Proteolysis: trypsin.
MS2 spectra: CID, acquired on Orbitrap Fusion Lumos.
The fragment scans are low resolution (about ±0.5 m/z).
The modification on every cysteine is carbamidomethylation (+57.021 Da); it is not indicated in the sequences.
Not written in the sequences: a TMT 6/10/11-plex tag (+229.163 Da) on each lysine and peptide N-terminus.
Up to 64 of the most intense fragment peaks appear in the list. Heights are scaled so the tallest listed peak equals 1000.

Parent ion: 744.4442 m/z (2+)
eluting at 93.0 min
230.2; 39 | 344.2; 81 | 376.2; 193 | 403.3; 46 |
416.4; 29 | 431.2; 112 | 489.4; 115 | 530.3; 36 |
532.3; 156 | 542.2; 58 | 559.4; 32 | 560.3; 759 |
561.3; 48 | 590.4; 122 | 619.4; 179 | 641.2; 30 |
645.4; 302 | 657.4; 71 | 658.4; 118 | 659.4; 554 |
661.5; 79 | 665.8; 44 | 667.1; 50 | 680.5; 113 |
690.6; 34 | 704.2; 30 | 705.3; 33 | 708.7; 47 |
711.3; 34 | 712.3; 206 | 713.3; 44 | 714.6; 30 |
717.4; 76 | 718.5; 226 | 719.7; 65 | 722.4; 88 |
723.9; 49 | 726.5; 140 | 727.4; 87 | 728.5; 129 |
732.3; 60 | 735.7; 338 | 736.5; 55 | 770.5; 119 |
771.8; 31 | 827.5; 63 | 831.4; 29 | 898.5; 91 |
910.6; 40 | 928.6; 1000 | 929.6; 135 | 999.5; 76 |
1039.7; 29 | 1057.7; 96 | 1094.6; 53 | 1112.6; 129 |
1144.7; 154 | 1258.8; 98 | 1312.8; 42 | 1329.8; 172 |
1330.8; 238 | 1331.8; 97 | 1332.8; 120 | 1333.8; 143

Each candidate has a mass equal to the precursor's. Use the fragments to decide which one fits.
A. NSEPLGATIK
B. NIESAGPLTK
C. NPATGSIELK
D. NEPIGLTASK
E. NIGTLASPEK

Answer: A, NSEPLGATIK.

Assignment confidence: near certain, 99%
Explained peaks: 344.2 -> b1 | 376.2 -> y1 | 403.3 -> a2 | 416.4 -> y6 2+ | 431.2 -> b2 | 489.4 -> y2 | 532.3 -> a3 | 542.2 -> b3-H2O | 560.3 -> b3 | 561.3 -> b3 iso1 | 590.4 -> y3 | 657.4 -> b4 | 661.5 -> y4 | 718.5 -> y5 | 735.7 -> parent-H2O 2+ | 770.5 -> b5 | 827.5 -> b6 | 898.5 -> b7 | 910.6 -> y7-H2O | 928.6 -> y7 | 929.6 -> y7 iso1 | 999.5 -> b8 | 1039.7 -> y8-H2O | 1057.7 -> y8 | 1094.6 -> b9-H2O | 1112.6 -> b9 | 1144.7 -> y9